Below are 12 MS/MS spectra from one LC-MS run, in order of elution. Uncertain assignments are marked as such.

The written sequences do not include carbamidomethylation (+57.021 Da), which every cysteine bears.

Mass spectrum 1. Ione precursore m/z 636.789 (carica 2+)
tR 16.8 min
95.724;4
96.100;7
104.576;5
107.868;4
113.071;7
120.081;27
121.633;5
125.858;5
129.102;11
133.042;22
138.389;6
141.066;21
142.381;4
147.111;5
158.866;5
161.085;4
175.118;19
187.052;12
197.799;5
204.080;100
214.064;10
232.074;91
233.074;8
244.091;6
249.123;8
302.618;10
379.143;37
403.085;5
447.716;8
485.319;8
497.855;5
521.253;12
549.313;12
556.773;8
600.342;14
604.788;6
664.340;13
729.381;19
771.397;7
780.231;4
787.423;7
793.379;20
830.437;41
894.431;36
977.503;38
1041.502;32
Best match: CAFTEDVM(+15.99)KR
Confidence in the match: confident
Labelled peaks: imm F 120.081, a1 133.042, y1 175.118, a2 204.080, b2-H2O 214.064, b2 232.074, int FT 249.123, b3 379.143, y7²⁺ 447.716, y4-CH4SO 485.319, y8²⁺ 521.253, y4 549.313, y9²⁺ 556.773, y5-CH4SO 600.342, parent-CH4SO²⁺ 604.788, y5 664.340, y6-CH4SO 729.381, y6 793.379, y7-CH4SO 830.437, y7 894.431, y8-CH4SO 977.503, y8 1041.502

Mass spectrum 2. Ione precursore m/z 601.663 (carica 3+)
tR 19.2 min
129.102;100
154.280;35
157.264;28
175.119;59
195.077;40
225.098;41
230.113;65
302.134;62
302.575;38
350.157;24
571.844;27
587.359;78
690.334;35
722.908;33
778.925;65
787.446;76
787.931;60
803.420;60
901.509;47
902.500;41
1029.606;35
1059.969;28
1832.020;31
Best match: TQETSNLKNTVGNLKR
Confidence in the match: fairly confident
Labelled peaks: y1 175.119, b2 230.113, y10²⁺ 571.844, y5 587.359, y13²⁺ 722.908, y14-NH3²⁺ 778.925, y14²⁺ 787.446, y8 901.509, y9 1029.606

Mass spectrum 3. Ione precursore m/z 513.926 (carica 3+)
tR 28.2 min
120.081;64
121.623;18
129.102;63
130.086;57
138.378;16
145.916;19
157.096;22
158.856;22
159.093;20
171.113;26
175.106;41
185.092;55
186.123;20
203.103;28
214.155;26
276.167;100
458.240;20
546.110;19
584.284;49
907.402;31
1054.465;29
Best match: TTAVLFDEGKSDTR
Confidence in the match: fairly confident
Labelled peaks: imm F 120.081, int AV 171.113, a2 175.106, b2-H2O 185.092, int GK 186.123, b2 203.103, y2 276.167, y10²⁺ 584.284, y8 907.402, y9 1054.465

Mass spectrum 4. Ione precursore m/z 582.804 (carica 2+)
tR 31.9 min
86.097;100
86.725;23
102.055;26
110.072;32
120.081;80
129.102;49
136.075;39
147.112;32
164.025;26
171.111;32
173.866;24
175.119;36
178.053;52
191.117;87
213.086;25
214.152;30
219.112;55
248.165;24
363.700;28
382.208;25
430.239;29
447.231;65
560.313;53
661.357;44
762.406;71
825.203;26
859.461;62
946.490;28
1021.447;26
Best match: AFSPTTINTGR
Confidence in the match: confident
Labelled peaks: imm L/I 86.097, imm F 120.081, y1 175.119, a2 191.117, b2 219.112, y4 447.231, y5 560.313, y6 661.357, y7 762.406, y8 859.461, y9 946.490

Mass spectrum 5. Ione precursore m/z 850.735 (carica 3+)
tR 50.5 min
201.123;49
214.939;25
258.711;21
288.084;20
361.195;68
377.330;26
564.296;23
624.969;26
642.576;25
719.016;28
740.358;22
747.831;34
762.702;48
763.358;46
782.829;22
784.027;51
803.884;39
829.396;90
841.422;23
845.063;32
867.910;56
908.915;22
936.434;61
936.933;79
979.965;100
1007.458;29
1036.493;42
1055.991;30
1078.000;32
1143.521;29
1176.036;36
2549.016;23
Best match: SIMM(+15.99)LSHQLSTQCIREEEWR
Confidence in the match: tentative
Other candidates: SIM(+15.99)MLSHQLSTQCIREEEWR (doubtful)
The doubt is over which residue is modified.
Labelled peaks for the leading candidate: b2 201.123, y2 361.195, y18³⁺ 784.027, y12²⁺ 803.884, parent-CH4SO³⁺ 829.396, parent-NH3³⁺ 845.063, y13²⁺ 867.910, y14²⁺ 936.434, y14²⁺ M+1 936.933, y15²⁺ 979.965, y16²⁺ 1036.493

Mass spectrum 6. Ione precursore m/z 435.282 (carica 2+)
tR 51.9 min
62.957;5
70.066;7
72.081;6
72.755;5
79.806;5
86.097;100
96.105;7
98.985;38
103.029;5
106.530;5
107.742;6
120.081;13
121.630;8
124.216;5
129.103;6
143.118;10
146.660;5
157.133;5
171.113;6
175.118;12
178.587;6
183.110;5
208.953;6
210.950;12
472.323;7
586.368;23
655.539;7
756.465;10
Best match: LGINALIR
Confidence in the match: leaning
Other candidates: VALNILAR (doubtful)
The evidence is split between these peptides.
Labelled peaks for the leading candidate: imm L/I 86.097, a2 143.118, b2 171.113, y1 175.118, y4 472.323, y5 586.368, y7 756.465

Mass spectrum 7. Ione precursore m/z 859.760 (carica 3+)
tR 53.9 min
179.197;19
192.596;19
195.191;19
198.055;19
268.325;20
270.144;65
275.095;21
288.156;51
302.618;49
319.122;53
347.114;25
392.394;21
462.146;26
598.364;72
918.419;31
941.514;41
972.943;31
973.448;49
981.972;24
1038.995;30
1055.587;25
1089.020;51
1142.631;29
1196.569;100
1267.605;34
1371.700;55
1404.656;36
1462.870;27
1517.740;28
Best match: STVLTLQSDDIHAPTTAESQFSTK
Confidence in the match: fairly confident
Labelled peaks: b3-H2O 270.144, b3 288.156, y18-H2O²⁺ 972.943, y18-NH3²⁺ 973.448, y18²⁺ 981.972, y20²⁺ 1089.020, y11 1196.569, y12 1267.605, y13 1404.656, y14 1517.740

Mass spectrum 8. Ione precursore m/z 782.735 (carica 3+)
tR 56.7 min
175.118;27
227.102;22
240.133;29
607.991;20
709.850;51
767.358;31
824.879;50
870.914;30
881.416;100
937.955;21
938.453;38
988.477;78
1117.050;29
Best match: IGSLTLIDDVNTGASENSDLRR
Confidence in the match: fairly confident
Labelled peaks: y1 175.118, b3-H2O 240.133, y13²⁺ 709.850, y14²⁺ 767.358, y15²⁺ 824.879, y16²⁺ 881.416, y17²⁺ 937.955, y17²⁺ M+1 938.453, y18²⁺ 988.477, y21²⁺ 1117.050

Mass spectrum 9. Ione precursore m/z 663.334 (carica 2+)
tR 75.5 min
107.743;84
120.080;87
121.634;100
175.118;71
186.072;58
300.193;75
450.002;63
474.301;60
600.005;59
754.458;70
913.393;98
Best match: LSVIAEMEFMR
Confidence in the match: fairly confident
Labelled peaks: imm F 120.080, y1 175.118, b3 300.193, y7 913.393

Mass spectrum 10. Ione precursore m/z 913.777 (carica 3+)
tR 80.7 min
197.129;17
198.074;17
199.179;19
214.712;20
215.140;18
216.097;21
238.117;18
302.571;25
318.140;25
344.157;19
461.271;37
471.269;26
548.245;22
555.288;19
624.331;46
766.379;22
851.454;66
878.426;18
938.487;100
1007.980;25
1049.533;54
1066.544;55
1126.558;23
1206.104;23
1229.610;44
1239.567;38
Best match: GPYTFSIGDVSDLGTYQSGGIYSQVK
Confidence in the match: fairly confident
Labelled peaks: int QS 216.097, b3 318.140, y4 461.271, b5-H2O 548.245, y5 624.331, b7 766.379, y8 851.454, y9 938.487, y10-NH3 1049.533, y10 1066.544, y11 1229.610, b12 1239.567

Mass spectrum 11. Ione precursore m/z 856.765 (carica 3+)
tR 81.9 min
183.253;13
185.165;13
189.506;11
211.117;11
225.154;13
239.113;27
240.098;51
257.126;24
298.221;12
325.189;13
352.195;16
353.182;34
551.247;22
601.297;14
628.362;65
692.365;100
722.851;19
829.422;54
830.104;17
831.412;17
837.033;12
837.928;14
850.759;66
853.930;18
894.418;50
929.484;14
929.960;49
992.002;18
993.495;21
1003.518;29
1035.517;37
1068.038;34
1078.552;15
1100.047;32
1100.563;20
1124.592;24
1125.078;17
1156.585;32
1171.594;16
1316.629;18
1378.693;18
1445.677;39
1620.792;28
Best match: QQLESYISRVEEIVSDPTM(+15.99)SLK
Confidence in the match: fairly confident
Labelled peaks: b2-H2O 239.113, b2-NH3 240.098, b2 257.126, b3-H2O 352.195, b3-NH3 353.182, y6-CH4SO 628.362, y6 692.365, b12-H2O²⁺ 722.851, b14-NH3²⁺ 829.422, b14²⁺ 837.928, parent-H2O³⁺ 850.759, y15²⁺ 853.930, y8 894.418, y9-CH4SO 929.484, b16-H2O²⁺ 929.960, y17²⁺ 992.002, y9 993.495, y18-CH4SO²⁺ 1003.518, y18²⁺ 1035.517, y19-CH4SO²⁺ 1068.038, y19²⁺ 1100.047, y20²⁺ 1156.585, b11-NH3 1316.629, b12-NH3 1445.677

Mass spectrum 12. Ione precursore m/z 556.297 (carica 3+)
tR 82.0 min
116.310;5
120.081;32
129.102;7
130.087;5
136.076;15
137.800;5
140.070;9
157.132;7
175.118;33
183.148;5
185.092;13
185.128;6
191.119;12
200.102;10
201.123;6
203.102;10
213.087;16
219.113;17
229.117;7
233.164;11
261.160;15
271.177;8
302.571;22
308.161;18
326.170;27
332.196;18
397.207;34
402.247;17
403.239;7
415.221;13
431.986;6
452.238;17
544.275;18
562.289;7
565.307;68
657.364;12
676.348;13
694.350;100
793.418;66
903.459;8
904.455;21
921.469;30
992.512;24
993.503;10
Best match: ETLAFLAQVEYNLR
Confidence in the match: confident
Labelled peaks: imm F 120.081, imm Y 136.076, int LA-CO 157.132, y1 175.118, int LA 185.128, int AF-CO 191.119, int AQ 200.102, int VE-CO 201.123, a2 203.102, b2-H2O 213.087, int AF 219.113, int VE 229.117, int FL-CO 233.164, int FL 261.160, y2-NH3 271.177, b3-H2O 326.170, int LAF 332.196, y6²⁺ 397.207, y3 402.247, b4 415.221, y7-H2O²⁺ 452.238, b5-H2O 544.275, b5 562.289, y4 565.307, b6-H2O 657.364, y5-H2O 676.348, y5 694.350, y6 793.418, y7-H2O 903.459, y7-NH3 904.455, y7 921.469, y8 992.512

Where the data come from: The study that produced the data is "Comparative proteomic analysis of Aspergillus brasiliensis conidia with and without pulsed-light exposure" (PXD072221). Sample species: Aspergillus brasiliensis CBS 101740. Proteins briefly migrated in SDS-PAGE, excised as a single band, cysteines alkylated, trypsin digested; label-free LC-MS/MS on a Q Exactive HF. Sample conditions: strain: CBS 101740; material: conidia; treatment: untreated control; dose: 0 J/cm2. Protease: trypsin. Note that the instrument was Q Exactive HF.